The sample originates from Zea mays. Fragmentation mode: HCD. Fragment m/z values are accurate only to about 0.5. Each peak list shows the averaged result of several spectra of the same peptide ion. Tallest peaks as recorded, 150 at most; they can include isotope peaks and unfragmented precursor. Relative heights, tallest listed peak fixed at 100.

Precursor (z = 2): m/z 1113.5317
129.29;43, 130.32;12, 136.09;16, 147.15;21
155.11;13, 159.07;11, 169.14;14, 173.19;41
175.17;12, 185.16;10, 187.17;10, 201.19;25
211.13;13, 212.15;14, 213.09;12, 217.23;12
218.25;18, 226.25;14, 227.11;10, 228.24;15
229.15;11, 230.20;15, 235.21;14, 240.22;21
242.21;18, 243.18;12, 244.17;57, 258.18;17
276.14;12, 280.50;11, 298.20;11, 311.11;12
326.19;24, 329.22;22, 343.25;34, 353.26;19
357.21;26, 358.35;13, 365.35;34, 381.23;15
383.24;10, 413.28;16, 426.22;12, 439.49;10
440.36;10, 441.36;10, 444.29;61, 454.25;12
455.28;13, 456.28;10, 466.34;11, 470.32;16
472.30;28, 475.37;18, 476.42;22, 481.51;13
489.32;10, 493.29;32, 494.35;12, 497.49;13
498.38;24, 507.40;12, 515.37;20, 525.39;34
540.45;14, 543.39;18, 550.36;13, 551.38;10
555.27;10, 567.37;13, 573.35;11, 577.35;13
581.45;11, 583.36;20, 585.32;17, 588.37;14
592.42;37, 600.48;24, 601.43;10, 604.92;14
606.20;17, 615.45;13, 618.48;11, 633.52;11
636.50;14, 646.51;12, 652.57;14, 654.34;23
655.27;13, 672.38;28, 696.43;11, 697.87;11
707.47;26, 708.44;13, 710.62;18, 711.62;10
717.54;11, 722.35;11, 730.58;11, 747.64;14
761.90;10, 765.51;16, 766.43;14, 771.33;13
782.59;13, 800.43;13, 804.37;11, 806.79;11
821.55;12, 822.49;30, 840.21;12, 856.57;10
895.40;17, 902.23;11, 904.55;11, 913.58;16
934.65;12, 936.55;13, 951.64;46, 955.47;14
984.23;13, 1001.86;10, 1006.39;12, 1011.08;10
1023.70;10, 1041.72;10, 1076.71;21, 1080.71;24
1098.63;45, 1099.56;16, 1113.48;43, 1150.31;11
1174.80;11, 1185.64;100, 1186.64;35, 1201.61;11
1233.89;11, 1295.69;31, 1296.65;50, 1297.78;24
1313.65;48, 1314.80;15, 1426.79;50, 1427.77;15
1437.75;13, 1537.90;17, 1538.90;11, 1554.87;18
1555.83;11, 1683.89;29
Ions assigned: 1185.64 = y_10, 444.29 = b_4, 1426.79 = y_12, 1296.65 = y_11-NH3, 1313.65 = y_11, 951.64 = y_8, 1098.63 = y_9, 129.29 = y_1-H2O, 173.19 = a_2, 592.42 = y_5, 1186.64 = y_10 13C, 365.35 = y_3, 525.39 = b_5-H2O, 493.29 = y_4, 822.49 = y_7, 1683.89 = y_14, 672.38 = b_6, 707.47 = y_6, 201.19 = b_2, 1297.78 = y_11-NH3 13C, 654.34 = b_6-H2O, 329.22 = b_3, 147.15 = y_1, 515.37 = a_5, 475.37 = y_4-H2O, 218.25 = y_2, 1554.87 = y_13, 543.39 = b_5, 913.58 = b_8, 1099.56 = y_9 13C, 1427.77 = y_12 13C, 1314.80 = y_11 13C, 800.43 = b_7, 708.44 = y_6 13C, 494.35 = y_4 13C, 426.22 = b_4-H2O, 1555.83 = y_13 13C
Matches:
1) SIQDVEQLQSFEDDVQFAK 99%
Bond coverage: 17 of 18; Residues whose order the peaks leave open: S1-I2